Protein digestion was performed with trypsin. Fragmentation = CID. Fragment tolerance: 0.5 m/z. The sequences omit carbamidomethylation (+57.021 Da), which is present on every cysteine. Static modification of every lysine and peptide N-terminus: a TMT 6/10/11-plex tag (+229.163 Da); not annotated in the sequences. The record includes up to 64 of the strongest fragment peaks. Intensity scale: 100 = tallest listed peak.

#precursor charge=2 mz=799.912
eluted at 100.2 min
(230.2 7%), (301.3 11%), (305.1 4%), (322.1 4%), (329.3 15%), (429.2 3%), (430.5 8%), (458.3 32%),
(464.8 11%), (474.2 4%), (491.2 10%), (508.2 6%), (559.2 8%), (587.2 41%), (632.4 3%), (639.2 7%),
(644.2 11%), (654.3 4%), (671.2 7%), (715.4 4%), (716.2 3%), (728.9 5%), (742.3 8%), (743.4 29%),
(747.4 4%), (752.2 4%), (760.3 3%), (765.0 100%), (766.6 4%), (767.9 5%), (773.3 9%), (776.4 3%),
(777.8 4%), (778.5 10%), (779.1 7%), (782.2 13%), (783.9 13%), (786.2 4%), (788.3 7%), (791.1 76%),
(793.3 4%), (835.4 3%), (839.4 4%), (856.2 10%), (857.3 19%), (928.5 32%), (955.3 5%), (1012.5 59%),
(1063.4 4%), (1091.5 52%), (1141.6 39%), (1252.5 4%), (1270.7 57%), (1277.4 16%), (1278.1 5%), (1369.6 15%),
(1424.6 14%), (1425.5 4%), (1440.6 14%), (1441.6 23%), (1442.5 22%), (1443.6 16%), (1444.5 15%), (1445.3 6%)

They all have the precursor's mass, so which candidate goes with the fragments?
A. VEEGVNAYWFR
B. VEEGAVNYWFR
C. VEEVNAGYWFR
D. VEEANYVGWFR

A fits best. Matched b and y ions per candidate: 19 for A, 16 for B, 13 for C and 11 for D.

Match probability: 99%
Interpreted peaks: a1 at 301.3 | y2-NH3 at 305.1 | y2 at 322.1 | b1 at 329.3 | a2 at 430.5 | b2 at 458.3 | y3-NH3 at 491.2 | y3 at 508.2 | a3 at 559.2 | b3 at 587.2 | b4 at 644.2 | y4-NH3 at 654.3 | y4 at 671.2 | a5 at 715.4 | y5 at 742.3 | b5 at 743.4 | prec-H2O²⁺ at 791.1 | y6 at 856.2 | b6 at 857.3 | b7 at 928.5 | y7 at 955.3 | y8 at 1012.5 | b8 at 1091.5 | y9 at 1141.6 | y10-H2O at 1252.5 | y10 at 1270.7 | b9 at 1277.4 | b10 at 1424.6 | b10+i at 1425.5